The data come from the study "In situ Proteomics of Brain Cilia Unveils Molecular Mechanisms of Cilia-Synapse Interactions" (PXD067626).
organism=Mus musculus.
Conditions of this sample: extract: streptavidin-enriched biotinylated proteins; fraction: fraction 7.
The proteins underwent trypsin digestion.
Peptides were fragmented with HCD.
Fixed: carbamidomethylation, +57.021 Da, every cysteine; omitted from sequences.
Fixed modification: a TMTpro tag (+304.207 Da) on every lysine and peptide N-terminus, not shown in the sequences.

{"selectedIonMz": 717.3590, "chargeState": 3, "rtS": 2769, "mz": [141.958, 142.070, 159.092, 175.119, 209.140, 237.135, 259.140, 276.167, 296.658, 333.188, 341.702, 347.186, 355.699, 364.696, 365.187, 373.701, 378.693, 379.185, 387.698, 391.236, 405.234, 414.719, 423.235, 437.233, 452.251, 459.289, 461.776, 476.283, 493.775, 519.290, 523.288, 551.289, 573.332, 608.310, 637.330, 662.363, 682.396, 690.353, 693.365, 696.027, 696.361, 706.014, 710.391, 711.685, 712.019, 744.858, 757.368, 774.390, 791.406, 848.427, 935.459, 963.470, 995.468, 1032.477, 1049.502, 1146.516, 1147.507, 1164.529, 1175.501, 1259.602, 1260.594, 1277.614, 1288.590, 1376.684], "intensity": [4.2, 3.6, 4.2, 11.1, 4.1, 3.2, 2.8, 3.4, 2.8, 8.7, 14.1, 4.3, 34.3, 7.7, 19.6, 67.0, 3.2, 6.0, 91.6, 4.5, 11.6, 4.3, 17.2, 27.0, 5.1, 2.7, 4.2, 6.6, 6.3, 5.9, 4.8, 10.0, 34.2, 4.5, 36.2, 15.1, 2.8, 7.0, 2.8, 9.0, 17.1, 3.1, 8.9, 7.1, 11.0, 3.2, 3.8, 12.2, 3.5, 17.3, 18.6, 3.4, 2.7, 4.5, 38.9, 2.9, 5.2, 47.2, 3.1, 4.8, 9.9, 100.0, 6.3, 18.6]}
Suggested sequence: M(+15.99)ANHVLDNSGEWSLTR
Match confidence: 0.99
Runners-up: nothing close
Modified residues: oxidation on M1
Elemental formula: C85[13C]7H145N25[15N]2O30S
Monoisotopic mass: 2149.0547 Da
Protein match: Dephospho-CoA kinase domain-containing protein (Dcakd, Q8BHC4)
Residues: 171-186
Order not shown by the fragments: S13-L14
What each peak is: y1 = 175.119; y2 = 276.167; y4 = 476.283; y5 = 662.363; y6 = 791.406; y7 = 848.427; y8 = 935.459; y9 = 1049.502; y10 = 1164.529; y11 = 1277.614; y12 = 1376.684; y13^2+ = 757.368; b1 = 452.251; b2 = 523.288; b3 = 637.330; b4 = 774.390; b4^2+ = 387.698; b5^2+ = 437.233; b6^2+ = 493.775; b7^2+ = 551.289; b8^2+ = 608.310; b11^2+ = 744.858; y2-NH3 = 259.140; y9-NH3 = 1032.477; y10-H2O = 1146.516; y10-NH3 = 1147.507; y11-H2O = 1259.602; y11-NH3 = 1260.594; b2-CH4SO = 459.289; b3-CH4SO = 573.332; b4-CH4SO = 710.391; b4-H2O^2+ = 378.693; b4-NH3^2+ = 379.185; precursor-CH4SO^3+ = 696.027; precursor-NH3^3+ = 711.685; int. HV-CO = 209.140; int. HV = 237.135; immonium W = 159.092; precursor-CH4SO^3+ isotope = 696.361; precursor-NH3^3+ isotope = 712.019